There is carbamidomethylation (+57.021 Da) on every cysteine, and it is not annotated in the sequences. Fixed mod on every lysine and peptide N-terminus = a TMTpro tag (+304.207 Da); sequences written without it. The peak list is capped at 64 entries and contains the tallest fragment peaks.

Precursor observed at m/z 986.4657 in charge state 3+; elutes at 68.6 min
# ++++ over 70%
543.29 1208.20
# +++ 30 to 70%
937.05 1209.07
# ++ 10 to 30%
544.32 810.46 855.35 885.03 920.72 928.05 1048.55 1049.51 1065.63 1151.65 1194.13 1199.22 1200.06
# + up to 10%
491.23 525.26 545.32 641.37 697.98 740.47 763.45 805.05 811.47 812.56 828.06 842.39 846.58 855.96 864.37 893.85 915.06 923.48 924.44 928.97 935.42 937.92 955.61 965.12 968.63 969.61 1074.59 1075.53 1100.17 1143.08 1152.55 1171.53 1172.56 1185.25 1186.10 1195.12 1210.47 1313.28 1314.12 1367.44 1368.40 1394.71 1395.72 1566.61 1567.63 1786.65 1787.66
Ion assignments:
y5: 543.29
y8 +PGI: 810.46
y11 +CSN: 1171.53
y18(2+): 955.61
b1 +W: 491.23
b4 +SGQ: 763.45
b5 +T: 864.37
b6 +A: 935.42
b7 +I: 1048.55
b12: 1566.61
b14 +GY: 1786.65
b14(2+): 893.85
b17(2+) +CSN: 1074.59
b19(2+) +PG: 1151.65
b20(2+) +I: 1208.20
b22(2+) +PI: 1313.28
y5-H2O: 525.26
b14-H2O(2+): 885.03
b17-H2O(2+): 1065.63
b20-H2O(2+): 1199.22
y5 13C: 544.32
y8 13C: 811.47
b7 13C: 1049.51
b12 13C: 1567.63
b14 13C: 1787.66
Ranked matches: {"WSGQTAICDN[+0.9840]GAGYCSNPGIPIGTR": "70%"}
Observed mass: 2956.375 Da

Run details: The sample was obtained from Homo sapiens. Sample conditions: material: retina (macular punch inferior to fovea); mixed in multiplex: post-mortem interval 12 h and 18 h, 7 donors; fraction: high pH fraction 25% acetonitrile. Proteins were subjected to digestion with trypsin. Precursors were fragmented using CID; instrument: Orbitrap Eclipse. MS2 resolution: low (0.5 m/z tolerance).